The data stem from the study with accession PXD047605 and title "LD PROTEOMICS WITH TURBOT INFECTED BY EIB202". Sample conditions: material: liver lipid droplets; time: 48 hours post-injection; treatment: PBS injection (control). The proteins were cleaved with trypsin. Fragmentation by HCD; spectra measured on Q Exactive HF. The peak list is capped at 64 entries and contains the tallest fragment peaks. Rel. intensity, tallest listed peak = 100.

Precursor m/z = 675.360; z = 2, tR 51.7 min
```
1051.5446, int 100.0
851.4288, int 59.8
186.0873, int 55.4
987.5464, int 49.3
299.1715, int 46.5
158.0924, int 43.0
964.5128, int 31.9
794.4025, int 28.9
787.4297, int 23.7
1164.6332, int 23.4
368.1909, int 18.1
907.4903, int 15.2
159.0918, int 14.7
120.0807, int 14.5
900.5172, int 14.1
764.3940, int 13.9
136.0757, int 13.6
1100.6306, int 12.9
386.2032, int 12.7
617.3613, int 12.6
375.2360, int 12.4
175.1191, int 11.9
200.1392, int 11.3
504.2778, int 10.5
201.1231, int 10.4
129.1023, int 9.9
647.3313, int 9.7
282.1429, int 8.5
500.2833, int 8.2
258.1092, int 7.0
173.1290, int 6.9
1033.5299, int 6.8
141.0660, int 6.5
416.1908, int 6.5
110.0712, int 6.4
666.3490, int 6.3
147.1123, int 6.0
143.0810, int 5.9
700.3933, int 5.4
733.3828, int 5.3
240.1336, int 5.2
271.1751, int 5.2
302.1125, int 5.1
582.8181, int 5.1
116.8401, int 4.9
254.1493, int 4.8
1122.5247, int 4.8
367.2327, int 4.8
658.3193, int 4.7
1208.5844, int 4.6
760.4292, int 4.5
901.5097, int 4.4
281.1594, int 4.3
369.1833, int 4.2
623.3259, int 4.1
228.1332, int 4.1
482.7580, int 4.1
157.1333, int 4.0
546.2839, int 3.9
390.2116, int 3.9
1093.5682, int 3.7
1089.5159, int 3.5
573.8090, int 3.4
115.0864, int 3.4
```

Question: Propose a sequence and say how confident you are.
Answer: NALSLSM[+15.9949]LESLR
How sure: 99%

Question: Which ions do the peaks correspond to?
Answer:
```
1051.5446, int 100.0 y9
851.4288, int 59.8 y7
186.0873, int 55.4 b2
987.5464, int 49.3 y9-CH4SO
299.1715, int 46.5 b3
158.0924, int 43.0 a2
964.5128, int 31.9 y8
794.4025, int 28.9 unassigned
787.4297, int 23.7 y7-CH4SO
1164.6332, int 23.4 y10
368.1909, int 18.1 b4-H2O
907.4903, int 15.2 unassigned
159.0918, int 14.7 unassigned
120.0807, int 14.5 unassigned
900.5172, int 14.1 y8-CH4SO
764.3940, int 13.9 y6
136.0757, int 13.6 unassigned
1100.6306, int 12.9 y10-CH4SO
386.2032, int 12.7 b4
617.3613, int 12.6 y5
375.2360, int 12.4 y3
175.1191, int 11.9 y1
200.1392, int 11.3 unassigned
504.2778, int 10.5 y4
201.1231, int 10.4 internal-LS
129.1023, int 9.9 unassigned
647.3313, int 9.7 unassigned
282.1429, int 8.5 b3-NH3
500.2833, int 8.2 unassigned
258.1092, int 7.0 unassigned
173.1290, int 6.9 internal-LS-CO
1033.5299, int 6.8 y9-H2O
141.0660, int 6.5 unassigned
416.1908, int 6.5 unassigned
110.0712, int 6.4 unassigned
666.3490, int 6.3 precursor-H2O++
147.1123, int 6.0 unassigned
143.0810, int 5.9 unassigned
700.3933, int 5.4 unassigned
733.3828, int 5.3 unassigned
240.1336, int 5.2 unassigned
271.1751, int 5.2 a3
302.1125, int 5.1 unassigned
582.8181, int 5.1 y10++
116.8401, int 4.9 unassigned
254.1493, int 4.8 unassigned
1122.5247, int 4.8 unassigned
367.2327, int 4.8 unassigned
658.3193, int 4.7 unassigned
1208.5844, int 4.6 unassigned
760.4292, int 4.5 unassigned
901.5097, int 4.4 unassigned
281.1594, int 4.3 b3-H2O
369.1833, int 4.2 unassigned
623.3259, int 4.1 unassigned
228.1332, int 4.1 unassigned
482.7580, int 4.1 y8++
157.1333, int 4.0 unassigned
546.2839, int 3.9 unassigned
390.2116, int 3.9 unassigned
1093.5682, int 3.7 unassigned
1089.5159, int 3.5 unassigned
573.8090, int 3.4 y10-H2O++
115.0864, int 3.4 unassigned
```
Probably co-isolated: AADWLFTADVNK (2+, m/z 675.84): b2 143.08, y1 147.11, b3 258.11, y5 546.28, y6 647.33, y7 794.40, y8 907.49, y9 1093.57